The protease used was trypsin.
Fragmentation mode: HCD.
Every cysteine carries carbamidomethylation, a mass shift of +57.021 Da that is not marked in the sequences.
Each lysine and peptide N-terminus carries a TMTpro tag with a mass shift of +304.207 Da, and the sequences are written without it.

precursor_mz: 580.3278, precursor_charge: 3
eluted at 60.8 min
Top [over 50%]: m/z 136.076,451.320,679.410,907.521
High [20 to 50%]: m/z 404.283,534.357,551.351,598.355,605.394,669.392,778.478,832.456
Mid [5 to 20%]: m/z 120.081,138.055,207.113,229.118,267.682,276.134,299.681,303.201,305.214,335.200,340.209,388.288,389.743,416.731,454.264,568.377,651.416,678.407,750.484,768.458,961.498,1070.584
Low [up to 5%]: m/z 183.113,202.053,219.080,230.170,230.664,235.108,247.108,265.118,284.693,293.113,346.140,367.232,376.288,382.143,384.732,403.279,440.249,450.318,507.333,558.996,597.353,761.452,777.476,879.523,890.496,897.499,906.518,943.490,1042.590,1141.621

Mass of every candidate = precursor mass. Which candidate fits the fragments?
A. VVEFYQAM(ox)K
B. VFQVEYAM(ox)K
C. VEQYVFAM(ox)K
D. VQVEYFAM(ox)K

B - VFQVEYAM(ox)K.

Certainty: very high, 99%
Explained peaks: y1 451.320; y2 598.355; y2^2+ 299.681; y3 669.392; y3^2+ 335.200; y4 832.456; y4^2+ 416.731; y5 961.498; b1 404.283; b2 551.351; b3 679.410; b4 778.478; b5 907.521; b6 1070.584; b7 1141.621; y2-CH4SO 534.357; y2-CH4SO^2+ 267.682; y3-CH4SO 605.394; y3-CH4SO^2+ 303.201; y4-CH4SO 768.458; y4-CH4SO^2+ 384.732; y5-CH4SO 897.499; y5-H2O 943.490; b4-NH3 761.452; b5-NH3 890.496; a1 376.288; a3 651.416; a4 750.484; a5 879.523; a6 1042.590; precursor-CH4SO^3+ 558.996; internal-YA-CO 207.113; internal-AM(ox) 219.080; internal-VE 229.118; internal-YA 235.108; internal-EY-CO 265.118; internal-FQ 276.134; internal-EY 293.113; internal-YAM(ox) 382.143; F immonium 120.081; Y immonium 136.076; intact tag 305.214